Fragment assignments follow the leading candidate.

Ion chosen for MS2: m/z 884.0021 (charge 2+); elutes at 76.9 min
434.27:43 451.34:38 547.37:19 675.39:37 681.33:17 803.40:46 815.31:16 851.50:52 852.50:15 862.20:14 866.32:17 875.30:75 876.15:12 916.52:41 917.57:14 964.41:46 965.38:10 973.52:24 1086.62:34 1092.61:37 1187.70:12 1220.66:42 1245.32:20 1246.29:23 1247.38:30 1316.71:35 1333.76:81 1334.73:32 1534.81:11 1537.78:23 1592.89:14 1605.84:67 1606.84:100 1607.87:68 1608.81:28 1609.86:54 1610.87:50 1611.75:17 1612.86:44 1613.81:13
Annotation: 434.27 = b1, 451.34 = y3, 547.37 = b2, 675.39 = b3, 681.33 = y5, 803.40 = b4, 851.50 = y7, 852.50 = y7 M+1, 875.30 = p-H2O(2+), 916.52 = b5, 917.57 = b5 M+1, 964.41 = y8, 965.38 = y8 M+1, 973.52 = b6, 1086.62 = b7, 1092.61 = y9, 1187.70 = b8, 1220.66 = y10, 1316.71 = b9, 1333.76 = y11, 1334.73 = y11 M+1, 1592.89 = b11
Candidate: [TMTpro]-ELQQLGITEYLR
Match confidence: very high, 99%
Alternatives: n/a
Modified residues: a TMTpro tag on the N-terminus; Formula: C73[13C]7H132N18[15N]2O24; Error: -0.1 ppm; Bond coverage: 10 of 11; Residues the ladder does not order: Y10-L11

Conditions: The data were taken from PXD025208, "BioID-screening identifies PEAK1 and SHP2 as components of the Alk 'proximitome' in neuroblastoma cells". Source organism: Homo sapiens. Conditions of this sample: strain: neuroblastoma cell line expressing inducible ALK-BirA*; material: cells; extract: streptavidin pull-down of biotinylated proteins. Proteolysis: trypsin. Instrument = Orbitrap Fusion Lumos; fragmentation = CID. Expect fragment mass errors of up to 0.5 m/z.